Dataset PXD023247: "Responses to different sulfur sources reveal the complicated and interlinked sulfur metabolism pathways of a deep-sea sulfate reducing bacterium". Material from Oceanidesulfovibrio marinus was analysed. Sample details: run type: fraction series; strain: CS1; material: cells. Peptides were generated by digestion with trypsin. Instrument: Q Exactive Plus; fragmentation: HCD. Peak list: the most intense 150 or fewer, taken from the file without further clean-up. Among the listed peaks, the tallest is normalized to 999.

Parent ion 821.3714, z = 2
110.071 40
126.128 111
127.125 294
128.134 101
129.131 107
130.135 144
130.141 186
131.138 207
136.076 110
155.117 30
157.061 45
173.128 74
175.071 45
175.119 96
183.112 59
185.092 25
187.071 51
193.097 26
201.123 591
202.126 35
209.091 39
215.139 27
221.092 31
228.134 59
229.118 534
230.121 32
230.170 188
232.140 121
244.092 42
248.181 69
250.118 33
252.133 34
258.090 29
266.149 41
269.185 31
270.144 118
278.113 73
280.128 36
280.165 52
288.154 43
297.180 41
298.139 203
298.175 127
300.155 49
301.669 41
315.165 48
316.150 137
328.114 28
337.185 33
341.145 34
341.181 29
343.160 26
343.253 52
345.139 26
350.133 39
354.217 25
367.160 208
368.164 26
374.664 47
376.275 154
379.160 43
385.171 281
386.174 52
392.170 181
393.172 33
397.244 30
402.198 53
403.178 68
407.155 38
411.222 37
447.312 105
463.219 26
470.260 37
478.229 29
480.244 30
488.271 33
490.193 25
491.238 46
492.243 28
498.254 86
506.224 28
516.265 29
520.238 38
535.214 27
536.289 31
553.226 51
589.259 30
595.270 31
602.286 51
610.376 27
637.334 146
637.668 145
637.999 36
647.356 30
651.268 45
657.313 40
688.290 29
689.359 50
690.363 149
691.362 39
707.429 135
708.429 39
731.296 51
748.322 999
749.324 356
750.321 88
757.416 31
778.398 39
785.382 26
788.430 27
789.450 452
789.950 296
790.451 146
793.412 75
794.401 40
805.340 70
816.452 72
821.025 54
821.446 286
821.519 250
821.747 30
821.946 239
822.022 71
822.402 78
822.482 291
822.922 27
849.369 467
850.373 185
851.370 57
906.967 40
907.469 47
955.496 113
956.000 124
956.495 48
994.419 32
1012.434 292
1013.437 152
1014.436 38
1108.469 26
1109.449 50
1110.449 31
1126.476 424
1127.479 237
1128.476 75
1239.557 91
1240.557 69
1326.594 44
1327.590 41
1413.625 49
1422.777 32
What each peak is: 175.119 y1+ +R, 232.140 y2+ +G, 392.170 y3+ +C[Carbamidomethyl], 491.238 y4+ +V, 651.268 y5+ +C[Carbamidomethyl], 748.322 y6+ +P, 849.369 y7+ +T, 1012.434 y8+ +Y, 1126.476 y9+ +N, 1239.557 y10+ +L, 1326.594 y11+ +S, 1413.625 y12+ +S, 229.118 b2+ +DL, 316.150 b3+ +S, 403.178 b4+ +S, 516.265 b5+ +L, 731.296 y6-NH3+, 994.419 y8-H2O+, 1108.469 y9-H2O+, 1109.449 y9-NH3+, 298.139 b3-H2O+, 385.171 b4-H2O+, 498.254 b5-H2O+, 201.123 a2+, 288.154 a3+, 488.271 a5+, 157.061 SS-H2O internal, 175.071 SS internal, 228.134 LN internal, 250.118 NY-CO internal, 258.090 PC[Carbamidomethyl] internal, 278.113 NY internal, 315.165 SLN internal, 379.160 NYT internal, 402.198 SSLN internal, 478.229 SLNY internal, 492.243 LNYT internal, 136.076 Imm-Y, 126.128 reporter ion, 127.125 reporter ion, 128.134 reporter ion, 129.131 reporter ion, 130.135 reporter ion, 130.141 reporter ion, 131.138 reporter ion, 202.126 a2+ M+1, 230.121 b2+ M+1, 386.174 b4-H2O+ M+1, 393.172 y3+ M+1, 749.324 y6+ M+1, 750.321 y6+ M+2, 850.373 y7+ M+1, 851.370 y7+ M+2, 1013.437 y8+ M+1, 1014.436 y8+ M+2, 1110.449 y9-NH3+ M+1, 1127.479 y9+ M+1, 1128.476 y9+ M+2, 1240.557 y10+ M+1, 1327.590 y11+ M+1
Assignment: DLSSLNYTPC[Carbamidomethyl]VC[Carbamidomethyl]GR
Probability: 99%
Mods: carbamidomethylation on C10 and carbamidomethylation on C12 | Calculated mass: 1640.7287 Da | Error: -0.3 ppm | Bonds covered: 12 of 13 | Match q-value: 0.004 | Residues the ladder does not order: D1-L2